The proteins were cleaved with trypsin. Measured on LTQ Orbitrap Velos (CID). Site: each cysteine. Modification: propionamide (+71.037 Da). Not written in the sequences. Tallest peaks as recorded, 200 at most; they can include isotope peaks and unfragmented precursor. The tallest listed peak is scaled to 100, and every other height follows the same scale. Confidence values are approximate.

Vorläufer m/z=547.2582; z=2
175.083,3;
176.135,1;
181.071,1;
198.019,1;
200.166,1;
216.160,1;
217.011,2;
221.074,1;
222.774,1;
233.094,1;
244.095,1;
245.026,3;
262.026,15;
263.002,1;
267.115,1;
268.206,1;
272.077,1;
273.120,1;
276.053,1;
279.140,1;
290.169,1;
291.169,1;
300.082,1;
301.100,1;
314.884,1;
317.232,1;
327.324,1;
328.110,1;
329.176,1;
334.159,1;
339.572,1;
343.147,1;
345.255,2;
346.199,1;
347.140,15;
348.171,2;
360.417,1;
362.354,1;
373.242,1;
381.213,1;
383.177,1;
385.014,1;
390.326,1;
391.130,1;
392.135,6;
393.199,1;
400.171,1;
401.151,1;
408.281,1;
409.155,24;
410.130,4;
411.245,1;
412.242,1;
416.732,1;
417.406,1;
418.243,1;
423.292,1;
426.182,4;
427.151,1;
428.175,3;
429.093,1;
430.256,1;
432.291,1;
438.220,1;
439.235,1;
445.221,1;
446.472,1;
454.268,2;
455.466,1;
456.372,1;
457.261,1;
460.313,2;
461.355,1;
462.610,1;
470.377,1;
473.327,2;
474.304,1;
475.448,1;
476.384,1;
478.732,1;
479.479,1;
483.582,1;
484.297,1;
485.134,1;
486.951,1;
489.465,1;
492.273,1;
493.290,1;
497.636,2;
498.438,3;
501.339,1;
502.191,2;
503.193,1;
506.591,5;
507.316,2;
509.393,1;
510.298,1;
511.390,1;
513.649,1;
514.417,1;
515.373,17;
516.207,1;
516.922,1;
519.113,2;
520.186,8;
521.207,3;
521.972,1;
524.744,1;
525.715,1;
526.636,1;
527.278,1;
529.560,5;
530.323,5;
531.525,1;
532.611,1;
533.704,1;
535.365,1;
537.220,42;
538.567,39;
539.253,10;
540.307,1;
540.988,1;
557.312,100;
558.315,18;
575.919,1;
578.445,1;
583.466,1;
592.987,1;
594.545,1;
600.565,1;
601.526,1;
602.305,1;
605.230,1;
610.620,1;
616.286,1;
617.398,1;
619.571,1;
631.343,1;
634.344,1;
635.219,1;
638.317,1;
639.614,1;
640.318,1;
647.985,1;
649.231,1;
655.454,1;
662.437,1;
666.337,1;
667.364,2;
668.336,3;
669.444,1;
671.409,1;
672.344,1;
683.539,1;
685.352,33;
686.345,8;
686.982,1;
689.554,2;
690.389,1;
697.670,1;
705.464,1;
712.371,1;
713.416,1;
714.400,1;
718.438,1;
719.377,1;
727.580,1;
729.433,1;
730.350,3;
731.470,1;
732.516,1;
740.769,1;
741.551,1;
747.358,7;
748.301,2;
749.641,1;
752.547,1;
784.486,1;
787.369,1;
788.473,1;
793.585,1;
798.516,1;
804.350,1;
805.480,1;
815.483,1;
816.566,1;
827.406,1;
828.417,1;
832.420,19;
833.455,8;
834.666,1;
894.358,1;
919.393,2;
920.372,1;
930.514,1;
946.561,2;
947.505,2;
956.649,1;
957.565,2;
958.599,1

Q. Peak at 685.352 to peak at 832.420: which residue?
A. Gap: 147.068 | Match: phenylalanine (F) | Residue mass: 147.068

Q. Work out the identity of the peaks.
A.
557.312: y5
685.352: y6 +Q
832.420: y7 +F
416.732: y7++
409.155: b3 +M[+15.9949]NF
537.220: b4 +Q
747.358: b6 +PL
804.350: b7 +G
919.393: b8 +D
273.120: y2-NH3
667.364: y6-H2O
668.336: y6-NH3
391.130: b3-H2O
392.135: b3-NH3
520.186: b4-NH3
730.350: b6-NH3
787.369: b7-NH3
558.315: y5 iso1
686.345: y6 iso1

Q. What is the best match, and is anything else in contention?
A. M[+15.9949]NFQPLGDR
Confidence: 0.99
Next best: -

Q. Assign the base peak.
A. m/z 557.312 corresponds to y5, i.e. the last 5 residues (PLGDR), charge 1+.

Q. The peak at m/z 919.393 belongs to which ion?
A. The identity of the m/z 919.393 peak is b8: the first 8 residues (MNFQPLGD), charge 1+.